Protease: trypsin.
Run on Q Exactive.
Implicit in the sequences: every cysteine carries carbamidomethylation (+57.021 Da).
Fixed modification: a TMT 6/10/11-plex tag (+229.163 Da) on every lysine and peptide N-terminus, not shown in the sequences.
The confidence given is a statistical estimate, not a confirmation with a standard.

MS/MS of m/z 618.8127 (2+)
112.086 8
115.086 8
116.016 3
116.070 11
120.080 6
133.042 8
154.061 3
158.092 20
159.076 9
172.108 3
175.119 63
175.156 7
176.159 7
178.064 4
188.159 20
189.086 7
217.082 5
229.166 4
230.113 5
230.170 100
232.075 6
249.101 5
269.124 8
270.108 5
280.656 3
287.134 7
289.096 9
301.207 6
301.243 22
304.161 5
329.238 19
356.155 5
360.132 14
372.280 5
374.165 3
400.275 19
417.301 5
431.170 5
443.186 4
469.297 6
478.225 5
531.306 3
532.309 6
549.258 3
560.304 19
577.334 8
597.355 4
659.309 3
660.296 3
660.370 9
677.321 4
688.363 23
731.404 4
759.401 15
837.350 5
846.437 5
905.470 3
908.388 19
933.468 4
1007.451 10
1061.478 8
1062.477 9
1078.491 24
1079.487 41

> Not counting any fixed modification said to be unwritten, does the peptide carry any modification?
No, none.

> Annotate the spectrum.
175.119	y1+
304.161	y2+
478.225	y4+
549.258	y5+
677.321	y6+
837.350	y7+
908.388	y8+
329.238	b1+
400.275	b2+
560.304	b3+
688.363	b4+
759.401	b5+
846.437	b6+
933.468	b7+
158.092	y1-NH3+
287.134	y2-NH3+
374.165	y3-NH3+
659.309	y6-H2O+
660.296	y6-NH3+
301.243	a1+
372.280	a2+
532.309	a3+
660.370	a4+
731.404	a5+
905.470	a7+
360.132	int. ACQ
431.170	int. ACQA
112.086	R-NH3 immonium
133.042	C(cam) immonium
230.170	whole tag

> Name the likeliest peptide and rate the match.
1. VACQASSER, 99%

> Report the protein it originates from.
Unconventional myosin-XIX (MYO19, Q96H55), residues 225 to 233.